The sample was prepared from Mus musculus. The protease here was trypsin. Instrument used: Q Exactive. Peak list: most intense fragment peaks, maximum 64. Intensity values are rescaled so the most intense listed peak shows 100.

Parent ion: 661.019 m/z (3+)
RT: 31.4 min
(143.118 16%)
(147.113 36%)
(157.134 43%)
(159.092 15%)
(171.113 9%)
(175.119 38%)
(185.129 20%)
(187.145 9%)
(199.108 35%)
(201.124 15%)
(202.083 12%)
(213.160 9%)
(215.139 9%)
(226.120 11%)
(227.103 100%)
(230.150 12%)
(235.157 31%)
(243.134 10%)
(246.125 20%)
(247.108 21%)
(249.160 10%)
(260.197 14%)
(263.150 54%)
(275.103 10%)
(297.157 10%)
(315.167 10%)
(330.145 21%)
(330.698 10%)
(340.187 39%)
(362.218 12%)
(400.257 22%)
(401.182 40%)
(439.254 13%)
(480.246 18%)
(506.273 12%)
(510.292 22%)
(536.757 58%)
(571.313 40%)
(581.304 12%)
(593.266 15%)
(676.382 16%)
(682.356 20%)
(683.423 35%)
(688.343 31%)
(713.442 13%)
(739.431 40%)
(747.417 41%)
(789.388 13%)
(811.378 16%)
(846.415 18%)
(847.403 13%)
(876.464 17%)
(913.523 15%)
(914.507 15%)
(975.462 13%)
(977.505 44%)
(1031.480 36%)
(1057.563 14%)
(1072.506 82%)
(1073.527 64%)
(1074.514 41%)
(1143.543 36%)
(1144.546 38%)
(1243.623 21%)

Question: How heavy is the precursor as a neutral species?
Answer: That works out to 1980.035 Da: (m/z − 1.00728) × 3.

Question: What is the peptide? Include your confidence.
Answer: GIKTPEIVAPESAHAAFDK
Match probability: 99%

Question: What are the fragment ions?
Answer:
mz,ion
1072.506,y10
536.757,y10++
739.431,b7
340.187,PEI internal
1144.546,y11 isotope
147.113,y1
1143.543,y11
688.343,y6
400.257,b4
510.292,PEIVA internal
480.246,y4
846.415,y8
143.118,a2
593.266,PESAHA internal
439.254,PEIV internal
975.462,y9
249.160,b5++
171.113,b2

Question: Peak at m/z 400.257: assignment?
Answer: The ion observed at m/z 400.257 is b4. It represents the first 4 residues (GIKT), charge 1+.